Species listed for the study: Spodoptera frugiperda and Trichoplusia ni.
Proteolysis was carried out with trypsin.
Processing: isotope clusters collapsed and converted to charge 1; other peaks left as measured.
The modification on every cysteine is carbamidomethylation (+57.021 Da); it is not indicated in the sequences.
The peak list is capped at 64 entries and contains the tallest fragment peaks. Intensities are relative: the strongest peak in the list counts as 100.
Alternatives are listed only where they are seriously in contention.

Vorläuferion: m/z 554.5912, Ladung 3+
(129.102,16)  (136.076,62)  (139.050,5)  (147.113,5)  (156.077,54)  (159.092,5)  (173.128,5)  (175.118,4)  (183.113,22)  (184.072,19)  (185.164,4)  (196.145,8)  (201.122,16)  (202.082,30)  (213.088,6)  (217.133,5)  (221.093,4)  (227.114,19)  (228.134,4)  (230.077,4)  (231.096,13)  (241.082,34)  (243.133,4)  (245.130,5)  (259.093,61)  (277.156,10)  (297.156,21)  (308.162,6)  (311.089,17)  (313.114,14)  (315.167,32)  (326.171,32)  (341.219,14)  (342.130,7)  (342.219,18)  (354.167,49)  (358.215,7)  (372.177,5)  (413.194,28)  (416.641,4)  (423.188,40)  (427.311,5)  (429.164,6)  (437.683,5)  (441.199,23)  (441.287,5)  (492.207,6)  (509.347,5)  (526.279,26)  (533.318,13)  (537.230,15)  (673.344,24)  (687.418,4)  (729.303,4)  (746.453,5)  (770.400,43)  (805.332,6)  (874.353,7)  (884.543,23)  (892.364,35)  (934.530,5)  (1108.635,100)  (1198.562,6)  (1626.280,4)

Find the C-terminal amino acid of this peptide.
Histidine (H)

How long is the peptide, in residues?
A total of 14 residues.

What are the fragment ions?
136.08 -> immonium Y | 156.08 -> y1 | 159.09 -> immonium W | 221.09 -> b2 | 227.11 -> y2 | 342.13 -> internal PED | 358.22 -> internal PFL | 413.19 -> y3 | 429.16 -> internal PEDS | 437.68 -> b8-H2O^2 | 526.28 -> y4 | 673.34 -> y5 | 770.40 -> y6 | 805.33 -> b7 | 874.35 -> b8-H2O | 892.36 -> b8 | 1198.56 -> y10

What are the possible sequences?
YGDKPEDSPFLWAH
Reliability: 99%